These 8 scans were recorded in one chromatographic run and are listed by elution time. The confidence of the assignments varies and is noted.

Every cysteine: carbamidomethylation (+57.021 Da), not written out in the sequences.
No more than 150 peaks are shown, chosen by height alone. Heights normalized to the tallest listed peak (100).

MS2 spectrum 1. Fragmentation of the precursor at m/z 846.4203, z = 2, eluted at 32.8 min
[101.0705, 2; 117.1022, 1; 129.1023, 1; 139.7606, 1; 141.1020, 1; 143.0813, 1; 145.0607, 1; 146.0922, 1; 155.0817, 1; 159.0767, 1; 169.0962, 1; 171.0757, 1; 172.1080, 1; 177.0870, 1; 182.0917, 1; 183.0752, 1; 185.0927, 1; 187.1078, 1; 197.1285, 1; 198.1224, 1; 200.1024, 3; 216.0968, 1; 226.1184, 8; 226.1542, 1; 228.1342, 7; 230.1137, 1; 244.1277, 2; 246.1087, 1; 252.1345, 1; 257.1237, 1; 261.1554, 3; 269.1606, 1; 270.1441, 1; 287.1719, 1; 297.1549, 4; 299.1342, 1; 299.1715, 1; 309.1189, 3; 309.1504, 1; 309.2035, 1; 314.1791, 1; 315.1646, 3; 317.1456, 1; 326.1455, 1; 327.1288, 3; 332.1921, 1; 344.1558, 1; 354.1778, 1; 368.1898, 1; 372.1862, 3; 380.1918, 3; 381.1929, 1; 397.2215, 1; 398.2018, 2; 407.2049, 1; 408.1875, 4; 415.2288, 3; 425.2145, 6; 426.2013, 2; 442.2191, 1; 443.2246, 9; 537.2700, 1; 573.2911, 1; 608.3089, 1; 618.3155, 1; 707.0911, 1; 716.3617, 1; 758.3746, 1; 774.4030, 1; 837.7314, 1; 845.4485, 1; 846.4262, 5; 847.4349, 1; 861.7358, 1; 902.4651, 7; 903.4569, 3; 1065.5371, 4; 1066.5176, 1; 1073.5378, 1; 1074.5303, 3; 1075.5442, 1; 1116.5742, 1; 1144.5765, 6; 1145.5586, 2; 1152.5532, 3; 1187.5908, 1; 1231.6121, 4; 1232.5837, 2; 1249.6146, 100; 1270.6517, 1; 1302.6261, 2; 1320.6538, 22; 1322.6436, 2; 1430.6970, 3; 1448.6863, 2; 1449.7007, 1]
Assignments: 177.09 = y2, 618.32 = y7, 774.40 = y8, 902.47 = y10, 1065.54 = y11, 1152.55 = y12, 1249.61 = y13, 1320.65 = y14, 1448.69 = y15, 145.06 = b2, 244.13 = b3, 372.19 = b4, 443.22 = b5, 1074.53 = b11, 1270.65 = b13, 758.37 = b16^2, 159.08 = y2-H2O, 230.11 = y3-H2O, 317.15 = y4-H2O, 1231.61 = y13-H2O, 1232.58 = y13-NH3, 1302.63 = y14-H2O, 1430.70 = y15-H2O, 226.12 = b3-H2O, 354.18 = b4-H2O, 425.21 = b5-H2O, 426.20 = b5-NH3, 415.23 = a5, 141.10 = int. AP-CO, 143.08 = int. AA, 169.10 = int. AP, 172.11 = int. QA-CO, 185.09 = int. PS, 187.11 = int. SV, 197.13 = int. PV, 200.10 = int. QA, 228.13 = int. VQ, 246.11 = int. SSA, 297.15 = int. QAP, 299.17 = int. VQA, 315.16 = int. SVQ, 101.07 = immonium Q, 1449.70 = y15 M+1
Sequence: GSVQAPSYGARPVSSAAS, 99%
Backbone bonds with an ion: 11 of 17
Source protein: Keratin, type I cytoskeletal 18 (KRT18, P05783)
Observed mass: 1690.826 Da

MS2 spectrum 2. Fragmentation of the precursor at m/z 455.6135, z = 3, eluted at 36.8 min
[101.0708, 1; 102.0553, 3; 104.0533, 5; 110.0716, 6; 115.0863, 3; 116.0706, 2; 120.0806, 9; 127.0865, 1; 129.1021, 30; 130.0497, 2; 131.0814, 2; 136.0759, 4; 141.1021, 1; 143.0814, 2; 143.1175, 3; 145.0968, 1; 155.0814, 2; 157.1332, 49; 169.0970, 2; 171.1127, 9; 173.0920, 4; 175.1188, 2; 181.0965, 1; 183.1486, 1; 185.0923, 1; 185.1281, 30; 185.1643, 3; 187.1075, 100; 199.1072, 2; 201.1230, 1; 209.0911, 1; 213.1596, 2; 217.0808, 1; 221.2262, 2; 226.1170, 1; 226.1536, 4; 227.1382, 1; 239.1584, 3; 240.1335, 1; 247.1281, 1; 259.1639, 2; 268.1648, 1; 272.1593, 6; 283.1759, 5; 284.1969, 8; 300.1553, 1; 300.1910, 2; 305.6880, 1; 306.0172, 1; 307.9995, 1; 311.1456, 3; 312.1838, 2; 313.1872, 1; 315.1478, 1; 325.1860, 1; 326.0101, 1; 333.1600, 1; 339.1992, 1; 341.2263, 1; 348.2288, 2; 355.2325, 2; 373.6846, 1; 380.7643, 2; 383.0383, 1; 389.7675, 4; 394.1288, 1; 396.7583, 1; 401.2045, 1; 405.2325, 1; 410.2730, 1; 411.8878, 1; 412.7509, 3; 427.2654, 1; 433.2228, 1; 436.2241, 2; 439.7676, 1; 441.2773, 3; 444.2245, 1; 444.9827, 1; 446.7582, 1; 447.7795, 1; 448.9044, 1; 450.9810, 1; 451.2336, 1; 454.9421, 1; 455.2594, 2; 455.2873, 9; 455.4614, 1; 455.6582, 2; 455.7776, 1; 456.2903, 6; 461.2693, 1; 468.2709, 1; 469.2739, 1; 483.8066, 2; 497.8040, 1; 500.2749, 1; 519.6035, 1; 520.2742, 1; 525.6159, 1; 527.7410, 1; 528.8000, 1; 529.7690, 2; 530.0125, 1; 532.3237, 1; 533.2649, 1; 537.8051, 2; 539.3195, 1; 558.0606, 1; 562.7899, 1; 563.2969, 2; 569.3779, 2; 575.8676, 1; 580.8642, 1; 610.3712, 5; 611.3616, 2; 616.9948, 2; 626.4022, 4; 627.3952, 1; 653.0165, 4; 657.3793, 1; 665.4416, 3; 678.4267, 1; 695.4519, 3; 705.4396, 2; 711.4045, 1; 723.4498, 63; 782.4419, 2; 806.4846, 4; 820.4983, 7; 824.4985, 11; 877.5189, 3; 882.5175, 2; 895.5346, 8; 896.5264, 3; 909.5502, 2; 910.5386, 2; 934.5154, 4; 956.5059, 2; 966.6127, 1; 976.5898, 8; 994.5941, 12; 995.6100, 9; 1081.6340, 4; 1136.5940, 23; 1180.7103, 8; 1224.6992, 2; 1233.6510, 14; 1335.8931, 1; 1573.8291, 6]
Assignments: 187.11 = y2, 300.19 = y3, 909.55 = y10, 1081.63 = y12, 1180.71 = y13, 185.13 = b2, 284.20 = b3, 355.23 = b4, 994.59 = b11, 497.80 = b11^2, 169.10 = y2-H2O, 976.59 = b11-H2O, 580.86 = b13-H2O^2, 157.13 = a2, 966.61 = a11, 272.16 = int. VAT, 283.18 = int. PGK, 313.19 = int. GAAI
Sequence: ALVATPGKKGAAIPA, 90%
Backbone bonds with an ion: 7 of 14
Source protein: Nucleolin (NCL, P19338)
Observed mass: 1363.819 Da

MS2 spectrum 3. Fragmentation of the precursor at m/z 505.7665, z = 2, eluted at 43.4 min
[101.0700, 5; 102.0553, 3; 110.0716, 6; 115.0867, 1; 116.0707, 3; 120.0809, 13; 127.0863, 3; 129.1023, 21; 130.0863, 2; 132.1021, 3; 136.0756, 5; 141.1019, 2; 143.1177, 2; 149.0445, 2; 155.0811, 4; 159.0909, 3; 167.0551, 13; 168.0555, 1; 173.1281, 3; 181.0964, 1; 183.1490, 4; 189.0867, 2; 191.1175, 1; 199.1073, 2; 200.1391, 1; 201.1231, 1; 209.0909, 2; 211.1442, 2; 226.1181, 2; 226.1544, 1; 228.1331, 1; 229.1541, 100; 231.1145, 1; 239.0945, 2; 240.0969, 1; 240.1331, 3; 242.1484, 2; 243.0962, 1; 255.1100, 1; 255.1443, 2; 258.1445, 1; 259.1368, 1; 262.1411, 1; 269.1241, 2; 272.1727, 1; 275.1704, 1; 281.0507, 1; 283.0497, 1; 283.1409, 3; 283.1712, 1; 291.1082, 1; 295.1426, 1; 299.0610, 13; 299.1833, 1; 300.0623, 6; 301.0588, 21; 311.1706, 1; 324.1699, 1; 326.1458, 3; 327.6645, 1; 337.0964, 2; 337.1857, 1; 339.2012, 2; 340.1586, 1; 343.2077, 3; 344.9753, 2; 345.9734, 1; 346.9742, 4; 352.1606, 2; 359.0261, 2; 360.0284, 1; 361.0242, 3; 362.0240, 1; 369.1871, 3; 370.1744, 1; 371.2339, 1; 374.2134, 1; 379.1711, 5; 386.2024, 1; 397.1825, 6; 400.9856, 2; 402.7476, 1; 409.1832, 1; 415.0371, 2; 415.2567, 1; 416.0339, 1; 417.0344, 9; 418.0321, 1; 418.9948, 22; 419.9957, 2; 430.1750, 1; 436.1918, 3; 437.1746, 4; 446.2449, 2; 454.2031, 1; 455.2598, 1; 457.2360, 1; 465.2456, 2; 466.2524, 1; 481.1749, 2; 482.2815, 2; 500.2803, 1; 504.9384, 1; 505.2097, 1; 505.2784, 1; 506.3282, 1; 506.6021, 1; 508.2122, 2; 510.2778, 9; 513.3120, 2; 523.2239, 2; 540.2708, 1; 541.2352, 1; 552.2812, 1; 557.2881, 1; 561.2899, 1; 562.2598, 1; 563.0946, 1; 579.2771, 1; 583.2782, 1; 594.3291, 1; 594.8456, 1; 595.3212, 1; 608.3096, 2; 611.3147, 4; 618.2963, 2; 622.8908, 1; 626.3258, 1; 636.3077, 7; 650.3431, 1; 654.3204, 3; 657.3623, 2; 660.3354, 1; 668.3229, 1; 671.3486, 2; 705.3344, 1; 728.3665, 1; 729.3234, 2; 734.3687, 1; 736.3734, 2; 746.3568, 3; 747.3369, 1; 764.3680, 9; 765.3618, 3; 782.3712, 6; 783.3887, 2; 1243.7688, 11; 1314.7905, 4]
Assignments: 132.10 = y1, 229.15 = y2, 269.12 = b4, 326.15 = b5, 397.18 = b6, 454.20 = b7, 541.24 = b8, 654.32 = b9, 782.37 = b10, 211.14 = y2-H2O, 339.20 = y3-H2O, 379.17 = b6-H2O, 436.19 = b7-H2O, 523.22 = b8-H2O, 636.31 = b9-H2O, 764.37 = b10-H2O, 369.19 = a6, 626.33 = a9, 226.12 = int. PGA, 240.13 = int. GSL-H2O, 258.14 = int. GSL, 283.14 = int. GPGA, 370.17 = int. PGAGS, 386.20 = int. GSLQ, 101.07 = immonium Q
Sequence: GGGPGAGSLQPL, 99%
Backbone bonds with an ion: 8 of 11
Source protein: Insulin (INS, P01308)
Observed mass: 1009.518 Da

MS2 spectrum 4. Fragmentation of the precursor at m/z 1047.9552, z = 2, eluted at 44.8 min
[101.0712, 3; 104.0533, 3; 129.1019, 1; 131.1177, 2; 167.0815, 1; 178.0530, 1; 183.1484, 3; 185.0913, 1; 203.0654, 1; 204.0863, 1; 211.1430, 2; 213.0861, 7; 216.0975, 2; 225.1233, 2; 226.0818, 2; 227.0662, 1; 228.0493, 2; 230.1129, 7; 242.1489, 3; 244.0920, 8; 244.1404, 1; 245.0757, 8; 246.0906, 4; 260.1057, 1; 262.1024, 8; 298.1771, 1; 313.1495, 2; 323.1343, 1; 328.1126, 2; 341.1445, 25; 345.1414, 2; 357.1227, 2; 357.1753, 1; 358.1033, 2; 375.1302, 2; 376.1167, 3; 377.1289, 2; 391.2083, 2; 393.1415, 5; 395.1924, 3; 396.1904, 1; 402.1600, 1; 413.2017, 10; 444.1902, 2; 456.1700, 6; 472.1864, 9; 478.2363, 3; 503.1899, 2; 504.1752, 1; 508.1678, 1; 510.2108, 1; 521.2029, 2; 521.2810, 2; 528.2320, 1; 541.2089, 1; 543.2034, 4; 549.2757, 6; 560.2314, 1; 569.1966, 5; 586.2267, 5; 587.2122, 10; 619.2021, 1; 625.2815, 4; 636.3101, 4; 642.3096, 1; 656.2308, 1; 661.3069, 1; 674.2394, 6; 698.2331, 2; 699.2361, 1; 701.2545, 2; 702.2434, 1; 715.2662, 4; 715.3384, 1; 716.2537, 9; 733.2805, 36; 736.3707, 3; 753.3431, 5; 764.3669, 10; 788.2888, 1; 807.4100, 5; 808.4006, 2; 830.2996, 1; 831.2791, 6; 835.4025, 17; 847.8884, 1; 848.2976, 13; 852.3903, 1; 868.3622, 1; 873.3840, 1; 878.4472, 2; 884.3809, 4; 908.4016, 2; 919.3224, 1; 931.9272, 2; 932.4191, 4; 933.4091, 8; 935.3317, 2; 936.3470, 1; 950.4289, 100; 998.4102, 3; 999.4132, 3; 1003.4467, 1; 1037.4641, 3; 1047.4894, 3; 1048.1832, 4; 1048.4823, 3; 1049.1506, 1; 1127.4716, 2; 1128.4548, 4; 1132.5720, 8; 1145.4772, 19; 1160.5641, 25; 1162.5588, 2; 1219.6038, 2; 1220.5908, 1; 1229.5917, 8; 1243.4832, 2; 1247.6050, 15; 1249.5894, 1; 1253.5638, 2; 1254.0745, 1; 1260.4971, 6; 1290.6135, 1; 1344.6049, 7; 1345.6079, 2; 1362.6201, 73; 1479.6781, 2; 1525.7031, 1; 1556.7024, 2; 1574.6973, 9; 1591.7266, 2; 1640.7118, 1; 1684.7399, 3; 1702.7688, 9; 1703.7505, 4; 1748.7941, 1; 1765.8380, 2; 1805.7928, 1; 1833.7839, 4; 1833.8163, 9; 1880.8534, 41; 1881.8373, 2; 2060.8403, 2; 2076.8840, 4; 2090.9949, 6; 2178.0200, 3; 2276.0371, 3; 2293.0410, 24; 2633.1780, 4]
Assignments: 262.10 = y2, 393.14 = y3, 521.20 = y4, 733.28 = y6, 848.30 = y7, 935.33 = y8, 1145.48 = y10, 1260.50 = y11, 244.14 = b2, 391.21 = b3, 478.24 = b4, 549.28 = b5, 636.31 = b6, 764.37 = b7, 835.40 = b8, 950.43 = b9, 1160.56 = b11, 1247.61 = b12, 1362.62 = b13, 1574.70 = b15, 1702.77 = b16, 1833.82 = b17, 244.09 = y2-H2O, 245.08 = y2-NH3, 375.13 = y3-H2O, 376.12 = y3-NH3, 503.19 = y4-H2O, 504.18 = y4-NH3, 619.20 = y5-NH3, 715.27 = y6-H2O, 716.25 = y6-NH3, 830.30 = y7-H2O, 831.28 = y7-NH3, 1127.47 = y10-H2O, 1128.45 = y10-NH3, 1243.48 = y11-NH3, 932.42 = b9-H2O, 933.41 = b9-NH3, 1229.59 = b12-H2O, 1344.60 = b13-H2O, 1556.70 = b15-H2O, 1684.74 = b16-H2O, 908.40 = b17-H2O^2, 521.28 = a5, 736.37 = a7, 807.41 = a8, 1132.57 = a11, 1219.60 = a12, 183.15 = int. PL-CO, 185.09 = int. DP-CO, 203.07 = int. SD, 211.14 = int. PL, 213.09 = int. DP, 216.10 = int. SQ, 246.09 = int. MN, 260.11 = int. QM, 298.18 = int. PLS, 328.11 = int. DPD, 341.14 = int. PDQ, 402.16 = int. SQAD, 413.20 = int. DPLS, 456.17 = int. DPDQ, 472.19 = int. PDQM, 586.23 = int. PDQMN, 625.28 = int. PLSDPD, 101.07 = immonium Q, 104.05 = immonium M, 1345.61 = b13-H2O M+1
Sequence: RSFSASQADPLSDPDQMNE, 99%
Backbone bonds with an ion: 14 of 18
Source protein: Pro-glucagon (GCG, P01275)
Observed mass: 2093.896 Da

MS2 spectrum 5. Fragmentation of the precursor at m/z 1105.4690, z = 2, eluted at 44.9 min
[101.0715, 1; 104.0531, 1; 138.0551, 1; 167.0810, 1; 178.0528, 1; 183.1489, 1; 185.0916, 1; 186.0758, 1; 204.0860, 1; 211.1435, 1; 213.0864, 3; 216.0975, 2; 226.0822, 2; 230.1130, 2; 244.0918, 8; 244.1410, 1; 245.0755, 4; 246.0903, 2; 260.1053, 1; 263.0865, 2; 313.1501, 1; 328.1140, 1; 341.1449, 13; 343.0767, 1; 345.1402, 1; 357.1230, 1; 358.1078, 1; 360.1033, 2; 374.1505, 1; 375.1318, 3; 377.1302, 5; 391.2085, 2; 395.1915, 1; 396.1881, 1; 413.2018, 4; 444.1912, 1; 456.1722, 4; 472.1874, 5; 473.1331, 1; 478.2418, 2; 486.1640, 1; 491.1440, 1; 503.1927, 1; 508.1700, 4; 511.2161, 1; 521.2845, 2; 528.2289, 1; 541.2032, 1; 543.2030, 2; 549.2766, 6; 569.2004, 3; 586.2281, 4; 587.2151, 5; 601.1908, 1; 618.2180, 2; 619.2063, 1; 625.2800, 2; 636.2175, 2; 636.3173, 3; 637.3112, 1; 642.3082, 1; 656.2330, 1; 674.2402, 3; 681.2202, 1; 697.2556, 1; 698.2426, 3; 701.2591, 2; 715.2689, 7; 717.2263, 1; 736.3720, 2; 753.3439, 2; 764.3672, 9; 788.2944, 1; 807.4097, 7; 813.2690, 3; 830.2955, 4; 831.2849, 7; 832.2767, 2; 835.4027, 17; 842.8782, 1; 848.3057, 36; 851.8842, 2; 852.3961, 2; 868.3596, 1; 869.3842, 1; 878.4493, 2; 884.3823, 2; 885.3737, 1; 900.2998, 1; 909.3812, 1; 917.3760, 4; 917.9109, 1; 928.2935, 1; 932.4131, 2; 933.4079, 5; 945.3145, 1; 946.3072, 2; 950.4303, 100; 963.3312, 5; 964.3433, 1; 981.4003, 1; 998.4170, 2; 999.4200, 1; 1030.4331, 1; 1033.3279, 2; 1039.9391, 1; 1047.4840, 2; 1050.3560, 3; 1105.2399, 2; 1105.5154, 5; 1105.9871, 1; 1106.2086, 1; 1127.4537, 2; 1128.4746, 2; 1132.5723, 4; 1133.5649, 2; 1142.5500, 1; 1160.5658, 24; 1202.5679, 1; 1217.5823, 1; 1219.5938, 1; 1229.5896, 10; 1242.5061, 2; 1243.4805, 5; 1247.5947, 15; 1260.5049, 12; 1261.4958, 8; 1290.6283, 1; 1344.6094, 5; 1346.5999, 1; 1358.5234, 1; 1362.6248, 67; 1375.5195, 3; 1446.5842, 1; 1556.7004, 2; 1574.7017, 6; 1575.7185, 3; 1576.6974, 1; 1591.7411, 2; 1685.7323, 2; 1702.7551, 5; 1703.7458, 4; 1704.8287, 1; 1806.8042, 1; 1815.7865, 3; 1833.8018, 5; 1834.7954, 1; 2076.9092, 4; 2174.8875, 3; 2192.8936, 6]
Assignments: 263.09 = y2, 377.13 = y3, 508.17 = y4, 848.31 = y7, 963.33 = y8, 1050.36 = y9, 1260.50 = y11, 1375.52 = y12, 244.14 = b2, 391.21 = b3, 478.24 = b4, 549.28 = b5, 764.37 = b7, 835.40 = b8, 950.43 = b9, 1047.48 = b10, 1160.57 = b11, 1247.59 = b12, 1362.62 = b13, 1574.70 = b15, 1702.76 = b16, 851.88 = b16^2, 1833.80 = b17, 245.08 = y2-H2O, 360.10 = y3-NH3, 491.14 = y4-NH3, 618.22 = y5-H2O, 619.21 = y5-NH3, 830.30 = y7-H2O, 831.28 = y7-NH3, 945.31 = y8-H2O, 946.31 = y8-NH3, 1033.33 = y9-NH3, 1243.48 = y11-NH3, 932.41 = b9-H2O, 933.41 = b9-NH3, 1142.55 = b11-H2O, 1229.59 = b12-H2O, 1344.61 = b13-H2O, 1556.70 = b15-H2O, 1685.73 = b16-NH3, 842.88 = b16-H2O^2, 1815.79 = b17-H2O, 1030.43 = b19-NH3^2, 521.28 = a5, 736.37 = a7, 807.41 = a8, 1132.57 = a11, 183.15 = int. PL-CO, 185.09 = int. DP-CO, 211.14 = int. PL, 213.09 = int. DP, 216.10 = int. SQ, 244.09 = int. DQ, 246.09 = int. MN, 260.11 = int. QM, 328.11 = int. DPD, 341.14 = int. PDQ, 374.15 = int. QMN, 375.13 = int. DQM, 413.20 = int. DPLS, 456.17 = int. DPDQ, 472.19 = int. PDQM, 503.19 = int. QMNE, 586.23 = int. PDQMN, 625.28 = int. PLSDPD, 715.27 = int. PDQMNE, 101.07 = immonium Q, 104.05 = immonium M, 1575.72 = b15 M+1, 1703.75 = b16 M+1, 1834.80 = b17 M+1
Sequence: RSFSASQADPLSDPDQMNED, 99%
Backbone bonds with an ion: 15 of 19
Source protein: Pro-glucagon (GCG, P01275)
Observed mass: 2208.923 Da

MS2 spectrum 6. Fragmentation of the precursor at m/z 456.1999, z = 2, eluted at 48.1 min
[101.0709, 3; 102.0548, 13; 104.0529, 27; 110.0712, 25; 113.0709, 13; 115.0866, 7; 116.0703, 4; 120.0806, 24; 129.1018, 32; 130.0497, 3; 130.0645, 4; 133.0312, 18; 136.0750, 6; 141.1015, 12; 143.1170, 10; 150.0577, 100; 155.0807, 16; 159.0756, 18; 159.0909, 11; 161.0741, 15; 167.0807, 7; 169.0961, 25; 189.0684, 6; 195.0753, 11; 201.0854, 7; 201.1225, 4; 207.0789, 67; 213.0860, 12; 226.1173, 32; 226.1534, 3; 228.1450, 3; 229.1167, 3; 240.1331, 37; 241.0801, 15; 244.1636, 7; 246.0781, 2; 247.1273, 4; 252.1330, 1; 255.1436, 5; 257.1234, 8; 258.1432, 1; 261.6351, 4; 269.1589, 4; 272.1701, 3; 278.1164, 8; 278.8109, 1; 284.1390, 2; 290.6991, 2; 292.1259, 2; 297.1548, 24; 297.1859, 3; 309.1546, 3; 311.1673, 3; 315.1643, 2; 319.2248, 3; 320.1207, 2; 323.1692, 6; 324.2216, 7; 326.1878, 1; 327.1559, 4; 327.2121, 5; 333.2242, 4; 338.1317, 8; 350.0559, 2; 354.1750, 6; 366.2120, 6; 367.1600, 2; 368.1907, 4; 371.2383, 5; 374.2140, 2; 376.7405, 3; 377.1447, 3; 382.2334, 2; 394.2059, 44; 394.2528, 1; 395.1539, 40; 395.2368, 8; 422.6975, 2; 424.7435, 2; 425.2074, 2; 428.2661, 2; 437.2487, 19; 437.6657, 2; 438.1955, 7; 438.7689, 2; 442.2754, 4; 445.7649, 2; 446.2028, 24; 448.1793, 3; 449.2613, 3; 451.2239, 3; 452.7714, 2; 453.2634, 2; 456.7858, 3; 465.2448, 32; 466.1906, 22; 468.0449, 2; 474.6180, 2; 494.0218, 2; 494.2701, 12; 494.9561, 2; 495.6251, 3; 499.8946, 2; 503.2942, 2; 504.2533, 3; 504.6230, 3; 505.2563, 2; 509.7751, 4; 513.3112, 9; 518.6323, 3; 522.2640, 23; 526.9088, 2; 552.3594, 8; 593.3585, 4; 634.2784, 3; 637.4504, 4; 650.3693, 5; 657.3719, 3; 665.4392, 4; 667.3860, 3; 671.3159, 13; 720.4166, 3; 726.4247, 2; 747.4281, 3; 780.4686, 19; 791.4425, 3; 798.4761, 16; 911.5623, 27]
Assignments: 150.06 = y1, 207.08 = y2, 278.12 = y3, 446.20 = y5, 671.32 = y8, 241.08 = b2, 338.13 = b3, 395.15 = b4, 466.19 = b5, 634.28 = b7, 189.07 = y2-H2O, 320.12 = b3-H2O, 377.14 = b4-H2O, 448.18 = b5-H2O, 213.09 = a2, 367.16 = a4, 438.20 = a5, 226.12 = int. PGA, 240.13 = int. APA, 297.15 = int. GAPA, 311.17 = int. APAA, 323.17 = int. PGAP, 394.21 = int. PGAPA, 465.24 = int. PGAPAA, 101.07 = immonium Q, 102.05 = immonium E, 104.05 = immonium M
Sequence: (pyro)-QEPGAPAAGM, 98%
Backbone bonds with an ion: 7 of 9
Observed mass: 910.385 Da

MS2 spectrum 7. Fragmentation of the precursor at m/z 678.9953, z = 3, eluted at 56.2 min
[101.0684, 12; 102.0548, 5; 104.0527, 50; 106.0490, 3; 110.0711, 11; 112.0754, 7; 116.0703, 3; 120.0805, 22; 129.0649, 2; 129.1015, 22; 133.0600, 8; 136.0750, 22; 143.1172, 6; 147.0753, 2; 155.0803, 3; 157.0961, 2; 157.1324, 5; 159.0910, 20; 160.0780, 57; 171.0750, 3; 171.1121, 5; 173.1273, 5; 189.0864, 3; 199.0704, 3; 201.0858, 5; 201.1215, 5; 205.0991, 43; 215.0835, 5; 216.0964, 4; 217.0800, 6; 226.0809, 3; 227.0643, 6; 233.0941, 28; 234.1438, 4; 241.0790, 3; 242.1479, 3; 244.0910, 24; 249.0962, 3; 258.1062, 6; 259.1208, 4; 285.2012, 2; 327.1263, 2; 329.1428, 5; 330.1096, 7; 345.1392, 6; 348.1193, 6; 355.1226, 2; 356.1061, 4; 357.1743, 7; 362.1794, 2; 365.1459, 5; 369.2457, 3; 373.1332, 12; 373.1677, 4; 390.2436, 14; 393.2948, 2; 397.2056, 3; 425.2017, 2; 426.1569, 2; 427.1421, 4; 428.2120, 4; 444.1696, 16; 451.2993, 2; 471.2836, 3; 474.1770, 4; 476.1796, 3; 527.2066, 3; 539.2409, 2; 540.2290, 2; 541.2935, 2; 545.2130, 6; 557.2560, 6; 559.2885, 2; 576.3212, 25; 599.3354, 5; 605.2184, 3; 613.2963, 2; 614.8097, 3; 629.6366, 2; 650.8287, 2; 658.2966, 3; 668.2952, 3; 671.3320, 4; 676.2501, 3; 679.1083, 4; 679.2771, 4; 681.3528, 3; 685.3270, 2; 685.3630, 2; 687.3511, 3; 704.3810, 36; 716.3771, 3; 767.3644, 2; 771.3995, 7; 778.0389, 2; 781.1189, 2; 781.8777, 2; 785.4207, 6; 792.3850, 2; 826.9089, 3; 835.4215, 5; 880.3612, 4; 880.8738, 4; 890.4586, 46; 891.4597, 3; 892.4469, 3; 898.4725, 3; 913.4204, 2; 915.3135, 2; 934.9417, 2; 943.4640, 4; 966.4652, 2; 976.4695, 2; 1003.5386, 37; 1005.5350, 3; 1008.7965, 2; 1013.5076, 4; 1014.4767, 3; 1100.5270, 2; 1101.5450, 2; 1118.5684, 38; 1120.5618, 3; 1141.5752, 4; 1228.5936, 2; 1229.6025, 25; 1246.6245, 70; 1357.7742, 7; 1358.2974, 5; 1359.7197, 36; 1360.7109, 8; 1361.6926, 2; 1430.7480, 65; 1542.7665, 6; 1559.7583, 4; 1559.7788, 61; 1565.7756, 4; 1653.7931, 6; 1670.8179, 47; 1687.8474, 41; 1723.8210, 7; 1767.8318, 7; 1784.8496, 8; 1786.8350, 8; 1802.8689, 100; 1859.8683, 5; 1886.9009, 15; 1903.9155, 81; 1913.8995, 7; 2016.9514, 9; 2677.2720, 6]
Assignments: 106.05 = y1, 234.14 = y2, 390.24 = y3, 576.32 = y4, 704.38 = y5, 890.46 = y6, 1003.54 = y7, 1118.57 = y8, 1246.62 = y9, 1359.72 = y10, 1430.75 = y11, 1559.78 = y12, 1687.85 = y13, 1802.87 = y14, 1903.92 = y15, 233.09 = b2, 348.12 = b3, 476.18 = b4, 605.22 = b5, 676.25 = b6, 559.29 = y4-NH3, 687.35 = y5-NH3, 1101.55 = y8-NH3, 1229.60 = y9-NH3, 614.81 = y9-H2O^2, 1542.77 = y12-NH3, 771.40 = y12-H2O^2, 1670.82 = y13-NH3, 835.42 = y13-H2O^2, 1784.85 = y14-H2O, 1886.90 = y15-NH3, 943.46 = y15-H2O^2, 215.08 = b2-H2O, 330.11 = b3-H2O, 205.10 = a2, 189.09 = int. TD-CO, 199.07 = int. TD-H2O, 201.09 = int. EA, 216.10 = int. DQ-CO, 217.08 = int. TD, 242.15 = int. IQ, 244.09 = int. DQ, 258.11 = int. QE, 285.20 = int. RK, 327.13 = int. TDQ-H2O, 329.14 = int. QEA, 345.14 = int. TDQ, 355.12 = int. DQE-H2O, 357.17 = int. IQD, 373.13 = int. DQE, 428.21 = int. AIQD, 444.17 = int. DQEA, 471.28 = int. WRK, 474.18 = int. TDQE, 599.34 = int. QWRK, 102.05 = immonium E, 104.05 = immonium M, 159.09 = immonium W, 891.46 = y6 M+1
Sequence: MTDQEAIQDLWQWRKS, 99%
Backbone bonds with an ion: 15 of 15
Observed mass: 2033.964 Da

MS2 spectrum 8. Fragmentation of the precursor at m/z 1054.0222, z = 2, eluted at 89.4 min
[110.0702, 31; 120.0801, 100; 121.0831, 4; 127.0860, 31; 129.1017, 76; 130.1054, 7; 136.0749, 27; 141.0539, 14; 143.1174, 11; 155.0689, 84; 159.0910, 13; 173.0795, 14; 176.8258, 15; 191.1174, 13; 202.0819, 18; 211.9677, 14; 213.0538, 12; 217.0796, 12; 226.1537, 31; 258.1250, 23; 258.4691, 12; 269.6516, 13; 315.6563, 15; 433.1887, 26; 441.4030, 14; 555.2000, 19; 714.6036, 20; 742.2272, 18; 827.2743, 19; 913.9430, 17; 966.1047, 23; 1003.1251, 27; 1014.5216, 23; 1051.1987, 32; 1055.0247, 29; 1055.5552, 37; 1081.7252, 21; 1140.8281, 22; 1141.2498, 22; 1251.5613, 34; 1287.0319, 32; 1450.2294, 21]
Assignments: none
Sequence: no reliable match
Observed mass: 2106.030 Da

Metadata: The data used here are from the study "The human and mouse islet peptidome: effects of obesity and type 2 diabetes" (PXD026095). Species listed for the study: Homo sapiens and Mus musculus. Digestion: none; peptides measured without protease treatment. Mass spectrometer: Q Exactive.